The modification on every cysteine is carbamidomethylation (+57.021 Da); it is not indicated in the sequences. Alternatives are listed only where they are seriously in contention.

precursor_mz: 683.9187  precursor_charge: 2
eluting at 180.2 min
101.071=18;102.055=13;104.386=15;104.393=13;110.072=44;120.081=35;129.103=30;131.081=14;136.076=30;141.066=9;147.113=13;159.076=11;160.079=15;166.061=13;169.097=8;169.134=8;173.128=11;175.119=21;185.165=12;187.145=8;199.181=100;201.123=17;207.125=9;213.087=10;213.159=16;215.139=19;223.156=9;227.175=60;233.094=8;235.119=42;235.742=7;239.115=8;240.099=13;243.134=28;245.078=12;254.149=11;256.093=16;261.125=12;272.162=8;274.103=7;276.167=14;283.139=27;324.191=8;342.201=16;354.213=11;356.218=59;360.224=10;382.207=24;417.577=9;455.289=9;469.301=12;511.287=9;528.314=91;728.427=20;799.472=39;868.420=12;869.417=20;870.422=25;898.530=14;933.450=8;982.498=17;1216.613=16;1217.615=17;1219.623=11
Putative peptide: LIELVATVPANVK
Match probability: 99%
Next best: none found
Molecular formula: C63H111N15O18; Monoisotopic mass: 1365.8232 Da; Precursor mass error: -0.2 ppm; Share of listed intensity explained: 46%; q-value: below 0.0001; From protein: asparagine synthase (glutamine-hydrolyzing) (asnB_3, A0ABR4RGB7); Position in protein: 519-531; Taxon: Bordetella bronchiseptica; Observed mass: 1365.823 Da; Order not shown by the fragments: T7-V8, P9-A10, N11-V12
Interpreted peaks: Imm-E = 102.055, y1-H2O = 129.103, y1 = 147.113, a2 = 199.181, b2 = 227.175, internal VAT-H2O = 254.149, internal VAT = 272.162, internal PAN = 283.139, internal ELV-H2O = 324.191, internal ELV = 342.201, b3 = 356.218, y3 = 360.224, internal VPAN = 382.207, internal IELV = 455.289, b4 = 469.301, y5-NH3 = 511.287, y5 = 528.314, y7 = 728.427, y8 = 799.472, y9 = 898.530

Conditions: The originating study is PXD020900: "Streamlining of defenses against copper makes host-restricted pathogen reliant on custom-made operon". The sample was prepared from Bordetella bronchiseptica. The sample: material: cells; medium: Stainer-Scholte medium. The proteins were cleaved with trypsin. Instrument: Q Exactive.